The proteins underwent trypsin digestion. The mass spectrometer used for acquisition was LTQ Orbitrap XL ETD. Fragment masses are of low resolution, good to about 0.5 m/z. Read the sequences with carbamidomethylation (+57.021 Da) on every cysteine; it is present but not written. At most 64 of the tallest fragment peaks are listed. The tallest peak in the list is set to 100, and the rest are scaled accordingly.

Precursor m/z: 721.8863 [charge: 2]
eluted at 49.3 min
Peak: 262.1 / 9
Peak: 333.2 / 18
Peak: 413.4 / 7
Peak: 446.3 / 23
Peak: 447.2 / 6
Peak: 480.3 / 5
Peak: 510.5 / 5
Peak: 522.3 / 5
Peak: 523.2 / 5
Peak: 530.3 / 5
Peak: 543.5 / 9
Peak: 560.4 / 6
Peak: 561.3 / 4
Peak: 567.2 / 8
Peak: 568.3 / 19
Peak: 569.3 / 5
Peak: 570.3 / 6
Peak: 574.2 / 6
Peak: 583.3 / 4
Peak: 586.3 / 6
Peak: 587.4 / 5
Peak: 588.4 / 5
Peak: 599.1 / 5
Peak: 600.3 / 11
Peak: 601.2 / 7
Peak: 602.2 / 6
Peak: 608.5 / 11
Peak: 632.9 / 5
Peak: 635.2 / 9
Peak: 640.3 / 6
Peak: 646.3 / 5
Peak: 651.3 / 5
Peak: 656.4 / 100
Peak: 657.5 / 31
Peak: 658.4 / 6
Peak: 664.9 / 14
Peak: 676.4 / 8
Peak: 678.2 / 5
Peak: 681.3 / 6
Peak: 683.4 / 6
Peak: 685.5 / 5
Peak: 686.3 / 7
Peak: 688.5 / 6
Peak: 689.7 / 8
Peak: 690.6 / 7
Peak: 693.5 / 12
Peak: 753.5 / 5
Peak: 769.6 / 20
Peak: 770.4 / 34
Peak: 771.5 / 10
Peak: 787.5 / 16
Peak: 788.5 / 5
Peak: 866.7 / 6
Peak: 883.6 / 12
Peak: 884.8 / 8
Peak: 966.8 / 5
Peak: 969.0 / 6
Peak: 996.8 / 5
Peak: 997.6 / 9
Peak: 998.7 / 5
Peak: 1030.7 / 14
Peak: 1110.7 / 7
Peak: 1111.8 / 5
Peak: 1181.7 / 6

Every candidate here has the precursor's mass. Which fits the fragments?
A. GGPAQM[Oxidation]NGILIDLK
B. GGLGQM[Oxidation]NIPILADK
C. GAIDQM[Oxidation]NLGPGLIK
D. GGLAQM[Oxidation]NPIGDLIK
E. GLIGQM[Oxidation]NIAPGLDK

B, namely GGLGQM[Oxidation]NIPILADK. Matched b and y ions: 4 for A, 16 for B, 4 for C, 6 for D and 4 for E.

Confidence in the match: 99%
Fragment assignments: 656.4 y6; 770.4 b8-NH3; 657.5 y6+i; 446.3 y4; 769.6 y7; 333.2 y3; 787.5 b8; 664.9 y12²⁺; 1030.7 y9; 883.6 y8; 693.5 y13²⁺; 608.5 y11²⁺; 771.5 b8-NH3+i; 997.6 b10; 262.1 y2; 884.8 y8+i; 1110.7 b11; 413.4 b5; 1181.7 b12; 560.4 b6; 447.2 y4+i; 998.7 b10+i; 1111.8 b11+i; 788.5 b8+i